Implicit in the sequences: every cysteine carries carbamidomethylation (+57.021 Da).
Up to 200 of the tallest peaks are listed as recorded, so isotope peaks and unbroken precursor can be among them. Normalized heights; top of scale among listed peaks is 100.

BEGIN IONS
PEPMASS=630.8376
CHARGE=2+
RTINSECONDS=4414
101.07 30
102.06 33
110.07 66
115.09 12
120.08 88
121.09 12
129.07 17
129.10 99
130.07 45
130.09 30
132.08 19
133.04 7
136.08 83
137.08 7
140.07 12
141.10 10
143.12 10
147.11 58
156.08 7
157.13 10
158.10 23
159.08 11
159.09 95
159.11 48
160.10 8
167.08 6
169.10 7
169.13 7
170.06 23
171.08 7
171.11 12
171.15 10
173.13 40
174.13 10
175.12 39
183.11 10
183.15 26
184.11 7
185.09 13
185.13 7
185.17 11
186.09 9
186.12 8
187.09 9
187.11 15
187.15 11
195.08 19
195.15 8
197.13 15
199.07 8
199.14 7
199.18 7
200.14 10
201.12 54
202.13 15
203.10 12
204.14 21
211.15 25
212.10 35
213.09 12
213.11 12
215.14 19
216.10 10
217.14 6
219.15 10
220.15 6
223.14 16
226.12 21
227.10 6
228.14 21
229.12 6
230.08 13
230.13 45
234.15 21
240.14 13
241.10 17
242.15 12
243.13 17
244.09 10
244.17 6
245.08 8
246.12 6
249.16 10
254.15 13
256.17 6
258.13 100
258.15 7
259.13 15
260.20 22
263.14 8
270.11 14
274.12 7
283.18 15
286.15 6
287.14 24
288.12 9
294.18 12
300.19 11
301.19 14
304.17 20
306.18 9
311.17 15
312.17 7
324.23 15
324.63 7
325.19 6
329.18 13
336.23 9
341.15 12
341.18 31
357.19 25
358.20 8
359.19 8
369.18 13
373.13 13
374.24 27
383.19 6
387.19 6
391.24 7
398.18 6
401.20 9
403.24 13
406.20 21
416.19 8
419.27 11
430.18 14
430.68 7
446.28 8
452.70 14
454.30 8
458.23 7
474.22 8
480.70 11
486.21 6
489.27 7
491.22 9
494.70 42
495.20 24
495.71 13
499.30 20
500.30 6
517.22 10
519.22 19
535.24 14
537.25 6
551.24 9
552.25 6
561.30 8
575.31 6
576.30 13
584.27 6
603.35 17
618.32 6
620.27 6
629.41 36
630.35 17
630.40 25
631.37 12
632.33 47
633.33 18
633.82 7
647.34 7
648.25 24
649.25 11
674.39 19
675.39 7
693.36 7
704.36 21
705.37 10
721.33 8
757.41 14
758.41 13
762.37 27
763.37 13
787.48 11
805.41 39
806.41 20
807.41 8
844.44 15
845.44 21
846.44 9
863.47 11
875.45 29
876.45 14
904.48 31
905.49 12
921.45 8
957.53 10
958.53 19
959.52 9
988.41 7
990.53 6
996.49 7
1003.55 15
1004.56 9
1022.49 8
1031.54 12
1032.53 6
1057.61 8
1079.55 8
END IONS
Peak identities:
129.10: y1-H2O
130.09: y1-NH3
147.11: y1
159.09: imm W
160.10: imm W 13C
186.12: y2-H2O
187.11: y2-NH3
204.14: y2
216.10: internal GAS
228.14: internal GIG
230.13: a2
240.14: internal VTG-H2O
258.13: b2
258.15: internal VTG
259.13: b2 13C
300.19: y3-NH3
329.18: internal VTGA
357.19: b3
358.20: b3 13C
374.24: y4
489.27: y5
576.30: y6
647.34: y7
704.36: y8
705.37: y8 13C
805.41: y9
806.41: y9 13C
807.41: y9 13C2
904.48: y10
905.49: y10 13C
1003.55: y11
1004.56: y11 13C
Peptide call: WAVVTGASDGIGK (99%)
PTMs: none | Formula: C56H89N15O18 | Calculated monoisotopic mass: 1259.6510 Da | Matched intensity: 25% | Cleavages seen: 10 of 12 | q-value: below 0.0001 | Species: Candida albicans | Order not shown by the fragments: W1-A2, G10-I11

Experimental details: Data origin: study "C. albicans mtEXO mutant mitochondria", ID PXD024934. Sampled organism(s): Candida albicans. Protein digestion was performed with trypsin. Mass spectrometer: LTQ Orbitrap Elite. Fragmentation method: HCD.